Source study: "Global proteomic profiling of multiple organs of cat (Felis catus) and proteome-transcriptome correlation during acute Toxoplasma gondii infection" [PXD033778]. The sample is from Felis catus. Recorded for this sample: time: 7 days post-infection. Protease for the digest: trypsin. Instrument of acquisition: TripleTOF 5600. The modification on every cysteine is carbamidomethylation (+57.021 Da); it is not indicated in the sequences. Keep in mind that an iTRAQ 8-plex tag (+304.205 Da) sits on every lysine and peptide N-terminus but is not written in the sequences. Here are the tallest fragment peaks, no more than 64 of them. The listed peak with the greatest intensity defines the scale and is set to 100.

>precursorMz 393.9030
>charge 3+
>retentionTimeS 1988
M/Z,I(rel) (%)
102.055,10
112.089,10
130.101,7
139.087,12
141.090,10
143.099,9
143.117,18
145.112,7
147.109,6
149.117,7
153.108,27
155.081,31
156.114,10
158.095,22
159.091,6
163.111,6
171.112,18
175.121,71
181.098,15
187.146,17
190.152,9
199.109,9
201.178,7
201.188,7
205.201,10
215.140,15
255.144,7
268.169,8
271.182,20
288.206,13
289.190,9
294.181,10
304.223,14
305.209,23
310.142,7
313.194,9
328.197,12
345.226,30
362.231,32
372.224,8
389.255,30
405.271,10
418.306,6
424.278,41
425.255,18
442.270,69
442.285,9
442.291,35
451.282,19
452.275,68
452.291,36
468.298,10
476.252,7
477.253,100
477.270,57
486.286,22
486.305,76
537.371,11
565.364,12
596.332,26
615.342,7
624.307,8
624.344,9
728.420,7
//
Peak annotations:
175.12 → y1
288.21 → y2
389.26 → y3
486.31 → y4
615.34 → y5
728.42 → y6
452.28 → b1
565.36 → b2
158.10 → y1-17
271.18 → y2-17
372.22 → y3-17
468.30 → y4-18
424.28 → a1
537.37 → a2
102.06 → imm. E
Candidate peptides:
  FLEPTLR 99%
Modifications: only the fixed ones
Explained intensity: 32%
Taxon: Felis catus
Order not fixed by the main ion series: none